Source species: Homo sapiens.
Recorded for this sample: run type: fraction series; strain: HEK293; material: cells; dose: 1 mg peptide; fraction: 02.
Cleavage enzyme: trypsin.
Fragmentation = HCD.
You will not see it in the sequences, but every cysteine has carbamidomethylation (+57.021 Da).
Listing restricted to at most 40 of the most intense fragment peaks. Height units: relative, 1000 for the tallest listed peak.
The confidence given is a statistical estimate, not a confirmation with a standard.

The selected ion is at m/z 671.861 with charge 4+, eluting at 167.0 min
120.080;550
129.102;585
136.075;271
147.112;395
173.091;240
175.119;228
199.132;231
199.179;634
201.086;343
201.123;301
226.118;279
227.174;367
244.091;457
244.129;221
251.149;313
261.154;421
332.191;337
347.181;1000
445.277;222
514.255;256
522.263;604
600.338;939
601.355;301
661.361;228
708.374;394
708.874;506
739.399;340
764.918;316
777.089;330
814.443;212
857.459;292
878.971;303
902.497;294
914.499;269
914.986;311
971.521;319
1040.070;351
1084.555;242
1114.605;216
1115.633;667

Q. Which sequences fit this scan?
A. [+43.0058]-AEIIHHLADLLTDQRDEILLANK
P(correct): 0.99
Other possibilities: nothing close

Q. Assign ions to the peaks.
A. 600.338 (y10 2+) | 522.263 (b9 2+) | 129.102 (y1-H2O) | 708.874 (y12 2+ 13C) | 244.091 (b2) | 261.154 (y2) | 147.112 (y1) | 708.374 (y12 2+) | 332.191 (y3) | 764.918 (y13 2+) | 878.971 (y15 2+) | 857.459 (b7) | 445.277 (y4) | 244.129 (y2-NH3) | 814.443 (y21 3+)

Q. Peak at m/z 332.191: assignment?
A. The peak at m/z 332.191 is y3: the last 3 residues (ANK), charge 1+.

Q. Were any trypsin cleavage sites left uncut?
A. The peptide has 1, after R15.

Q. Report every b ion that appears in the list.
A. b2, b7 and b9.

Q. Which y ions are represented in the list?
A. y1, y2, y3, y4, y10, y12, y13, y15 and y21.